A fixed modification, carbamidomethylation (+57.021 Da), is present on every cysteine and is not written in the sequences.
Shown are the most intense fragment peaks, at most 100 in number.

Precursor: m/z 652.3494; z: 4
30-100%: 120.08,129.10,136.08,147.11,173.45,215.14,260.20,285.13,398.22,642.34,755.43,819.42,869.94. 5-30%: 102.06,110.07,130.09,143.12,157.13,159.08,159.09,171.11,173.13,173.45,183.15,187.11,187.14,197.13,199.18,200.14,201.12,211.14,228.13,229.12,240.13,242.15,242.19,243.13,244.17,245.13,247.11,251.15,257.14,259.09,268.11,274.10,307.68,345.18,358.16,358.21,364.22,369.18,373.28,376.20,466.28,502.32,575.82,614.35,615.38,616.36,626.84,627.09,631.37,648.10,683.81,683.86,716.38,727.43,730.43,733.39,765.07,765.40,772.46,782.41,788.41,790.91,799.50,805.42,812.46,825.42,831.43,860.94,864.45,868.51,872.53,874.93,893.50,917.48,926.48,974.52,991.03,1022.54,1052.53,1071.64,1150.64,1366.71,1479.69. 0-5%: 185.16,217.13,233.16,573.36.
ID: FHLPFILTGDVSEKEYVEEILK
Confidence in the match: confident
Could also be: nothing close
Modifications: none | Elemental formula: C123H188N26O36 | Monoisotopic mass: 2605.3680 Da | Precursor mass error: +0.2 ppm | Cleavages seen: 18 of 21 | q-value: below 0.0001 | Protein's organism: Sulfurospirillum multivorans | Neutral mass: 2605.368 Da | Residues whose order the peaks leave open: F1-H2, P4-F5, S12-E13
What each peak is: {"y1": 147.11, "y2": 260.20, "y3": 373.28, "y3(2+)": 187.14, "y4": 502.32, "y5": 631.37, "y6": 730.43, "y7": 893.50, "y8": 1022.54, "y9": 1150.64, "y9(2+)": 575.82, "y11": 1366.71, "y11(2+)": 683.86, "y12(2+)": 733.39, "y13(2+)": 790.91, "y14(2+)": 819.42, "y15(2+)": 869.94, "y16(2+)": 926.48, "b2": 285.13, "b3": 398.22, "b5": 642.34, "b6": 755.43, "b7": 868.51, "y1-H2O": 129.10, "y1-NH3": 130.09, "y2-H2O": 242.19, "y5-NH3": 614.35, "y5-NH3(2+)": 307.68, "y15-H2O(2+)": 860.94, "y16-H2O(2+)": 917.48, "a2": 257.14, "a6": 727.43, "parent-NH3(4+)": 648.10, "int. TG": 159.08, "int. LP-CO": 183.15, "int. VS": 187.11, "int. LT-H2O": 197.13, "int. VE-CO": 201.12, "int. LP": 211.14, "int. LT": 215.14, "int. PF-CO": 217.13, "int. VE": 229.12, "int. EI": 243.13, "int. PF": 245.13, "int. HL": 251.15, "int. EE": 259.09, "int. TGD": 274.10, "int. SEK": 345.18, "int. VEE": 358.16, "int. LPF": 358.21, "imm. E": 102.06, "imm. H": 110.07, "imm. F": 120.08, "imm. Y": 136.08}

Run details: Organisms in this study: Sulfurospirillum multivorans and Sulfurospirillum cavolei NBRC 109482. Experimental condition: material: cells; extract: crude extract, short SDS gel cleanup. Proteins were cut into peptides with trypsin. Recorded with HCD fragmentation (instrument: Orbitrap Fusion).